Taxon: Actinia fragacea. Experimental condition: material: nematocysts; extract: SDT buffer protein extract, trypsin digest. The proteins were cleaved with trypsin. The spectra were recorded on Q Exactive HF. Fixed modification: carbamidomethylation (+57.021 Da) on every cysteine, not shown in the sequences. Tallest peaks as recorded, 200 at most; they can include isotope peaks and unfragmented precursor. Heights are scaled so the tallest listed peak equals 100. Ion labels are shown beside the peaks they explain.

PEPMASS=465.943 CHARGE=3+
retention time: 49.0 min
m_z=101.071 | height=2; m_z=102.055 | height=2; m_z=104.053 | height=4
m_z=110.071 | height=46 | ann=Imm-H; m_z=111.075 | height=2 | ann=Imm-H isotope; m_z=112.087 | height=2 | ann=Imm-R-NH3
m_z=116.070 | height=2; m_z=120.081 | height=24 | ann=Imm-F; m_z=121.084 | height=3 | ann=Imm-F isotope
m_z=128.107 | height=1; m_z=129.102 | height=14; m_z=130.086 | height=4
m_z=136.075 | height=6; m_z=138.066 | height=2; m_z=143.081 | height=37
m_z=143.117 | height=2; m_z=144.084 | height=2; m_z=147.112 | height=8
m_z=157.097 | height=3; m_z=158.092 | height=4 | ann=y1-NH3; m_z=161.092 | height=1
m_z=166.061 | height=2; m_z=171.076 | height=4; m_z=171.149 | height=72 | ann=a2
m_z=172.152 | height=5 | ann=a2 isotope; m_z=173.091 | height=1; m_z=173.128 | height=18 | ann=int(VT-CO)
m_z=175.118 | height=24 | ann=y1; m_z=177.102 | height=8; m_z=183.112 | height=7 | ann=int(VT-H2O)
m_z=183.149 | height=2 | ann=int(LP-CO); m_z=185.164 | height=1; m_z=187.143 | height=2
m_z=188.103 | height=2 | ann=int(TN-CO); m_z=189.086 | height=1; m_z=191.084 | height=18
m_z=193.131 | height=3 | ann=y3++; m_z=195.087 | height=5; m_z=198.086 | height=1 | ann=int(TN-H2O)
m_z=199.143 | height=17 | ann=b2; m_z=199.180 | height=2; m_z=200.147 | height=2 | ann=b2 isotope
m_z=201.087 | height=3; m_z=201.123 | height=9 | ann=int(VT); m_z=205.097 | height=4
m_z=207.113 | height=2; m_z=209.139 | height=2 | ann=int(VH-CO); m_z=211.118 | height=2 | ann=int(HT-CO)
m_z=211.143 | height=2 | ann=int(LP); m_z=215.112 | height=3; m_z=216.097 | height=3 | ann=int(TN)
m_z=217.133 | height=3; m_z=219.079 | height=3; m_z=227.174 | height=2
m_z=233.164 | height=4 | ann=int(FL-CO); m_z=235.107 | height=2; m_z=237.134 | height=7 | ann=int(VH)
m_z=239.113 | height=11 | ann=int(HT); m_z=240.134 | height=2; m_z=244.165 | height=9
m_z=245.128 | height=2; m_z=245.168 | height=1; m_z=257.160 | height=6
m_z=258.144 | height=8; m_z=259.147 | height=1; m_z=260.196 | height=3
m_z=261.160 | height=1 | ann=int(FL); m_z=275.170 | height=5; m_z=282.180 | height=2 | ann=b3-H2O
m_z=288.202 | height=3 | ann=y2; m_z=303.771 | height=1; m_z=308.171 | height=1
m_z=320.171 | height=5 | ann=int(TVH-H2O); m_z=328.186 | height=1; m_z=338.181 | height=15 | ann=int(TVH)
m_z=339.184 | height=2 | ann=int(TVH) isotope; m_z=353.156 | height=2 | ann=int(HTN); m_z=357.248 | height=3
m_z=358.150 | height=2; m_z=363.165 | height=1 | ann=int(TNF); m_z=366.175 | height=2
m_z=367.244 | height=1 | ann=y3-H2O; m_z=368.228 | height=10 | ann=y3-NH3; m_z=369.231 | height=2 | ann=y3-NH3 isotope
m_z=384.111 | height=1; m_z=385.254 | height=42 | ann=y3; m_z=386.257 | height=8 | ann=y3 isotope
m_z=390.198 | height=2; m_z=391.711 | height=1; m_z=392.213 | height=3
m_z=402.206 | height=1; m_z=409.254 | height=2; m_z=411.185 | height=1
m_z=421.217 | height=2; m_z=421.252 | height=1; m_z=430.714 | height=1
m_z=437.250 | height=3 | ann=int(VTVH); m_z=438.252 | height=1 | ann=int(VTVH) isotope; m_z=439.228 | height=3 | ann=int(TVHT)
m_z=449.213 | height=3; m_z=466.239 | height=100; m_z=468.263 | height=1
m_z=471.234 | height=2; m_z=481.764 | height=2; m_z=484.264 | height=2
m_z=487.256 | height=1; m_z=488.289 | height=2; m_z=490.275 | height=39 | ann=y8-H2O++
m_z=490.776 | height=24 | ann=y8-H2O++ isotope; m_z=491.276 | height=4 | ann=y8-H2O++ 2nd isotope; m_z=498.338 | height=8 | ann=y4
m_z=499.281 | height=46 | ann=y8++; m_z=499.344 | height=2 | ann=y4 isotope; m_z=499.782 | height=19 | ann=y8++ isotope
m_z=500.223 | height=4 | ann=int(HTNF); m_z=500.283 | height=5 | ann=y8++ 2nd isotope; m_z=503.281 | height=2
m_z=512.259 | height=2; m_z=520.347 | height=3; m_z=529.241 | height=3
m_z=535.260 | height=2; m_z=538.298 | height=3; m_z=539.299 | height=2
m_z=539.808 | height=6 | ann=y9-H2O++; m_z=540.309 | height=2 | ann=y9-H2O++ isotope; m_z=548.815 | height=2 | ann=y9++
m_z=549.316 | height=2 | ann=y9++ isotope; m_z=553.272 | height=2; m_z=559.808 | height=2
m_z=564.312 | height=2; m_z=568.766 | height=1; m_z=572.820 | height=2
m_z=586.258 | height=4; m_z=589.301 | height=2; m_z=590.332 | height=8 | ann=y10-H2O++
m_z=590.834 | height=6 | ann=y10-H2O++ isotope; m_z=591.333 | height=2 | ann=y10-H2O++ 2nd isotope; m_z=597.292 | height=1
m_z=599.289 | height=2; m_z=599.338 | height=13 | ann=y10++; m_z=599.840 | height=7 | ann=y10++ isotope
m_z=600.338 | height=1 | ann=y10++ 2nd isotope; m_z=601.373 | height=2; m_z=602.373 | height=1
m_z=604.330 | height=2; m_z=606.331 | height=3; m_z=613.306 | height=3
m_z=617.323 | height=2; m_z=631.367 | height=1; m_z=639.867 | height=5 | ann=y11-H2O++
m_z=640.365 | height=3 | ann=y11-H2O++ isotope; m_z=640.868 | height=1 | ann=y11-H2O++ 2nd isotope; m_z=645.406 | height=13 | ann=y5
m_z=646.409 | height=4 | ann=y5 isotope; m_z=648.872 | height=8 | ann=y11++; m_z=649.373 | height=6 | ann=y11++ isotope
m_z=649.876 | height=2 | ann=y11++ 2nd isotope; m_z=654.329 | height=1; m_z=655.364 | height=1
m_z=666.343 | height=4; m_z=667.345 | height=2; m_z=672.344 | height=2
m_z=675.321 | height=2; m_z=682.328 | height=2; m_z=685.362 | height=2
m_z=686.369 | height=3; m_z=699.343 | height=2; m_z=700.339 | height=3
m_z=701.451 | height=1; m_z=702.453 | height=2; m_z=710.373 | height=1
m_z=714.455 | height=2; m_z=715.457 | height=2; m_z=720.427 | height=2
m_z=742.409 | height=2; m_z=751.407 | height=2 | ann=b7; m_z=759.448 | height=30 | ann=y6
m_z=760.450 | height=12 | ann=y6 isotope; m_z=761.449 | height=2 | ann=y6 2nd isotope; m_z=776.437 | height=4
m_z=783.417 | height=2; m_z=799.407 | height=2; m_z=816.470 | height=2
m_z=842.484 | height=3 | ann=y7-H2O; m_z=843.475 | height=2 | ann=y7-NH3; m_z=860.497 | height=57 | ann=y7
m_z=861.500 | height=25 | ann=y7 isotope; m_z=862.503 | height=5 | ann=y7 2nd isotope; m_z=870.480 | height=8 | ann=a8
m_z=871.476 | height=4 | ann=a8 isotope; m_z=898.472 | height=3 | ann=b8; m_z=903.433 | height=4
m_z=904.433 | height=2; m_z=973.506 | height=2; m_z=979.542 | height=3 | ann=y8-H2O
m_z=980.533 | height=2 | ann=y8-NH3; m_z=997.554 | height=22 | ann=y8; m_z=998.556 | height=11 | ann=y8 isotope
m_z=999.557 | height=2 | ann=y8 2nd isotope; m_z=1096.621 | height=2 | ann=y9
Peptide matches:
* VVTVHTNFLPLR (prob. 0.99)
Modifications: none | Molecular formula: C65H106N18O16 | Backbone bonds with an ion: 11 of 11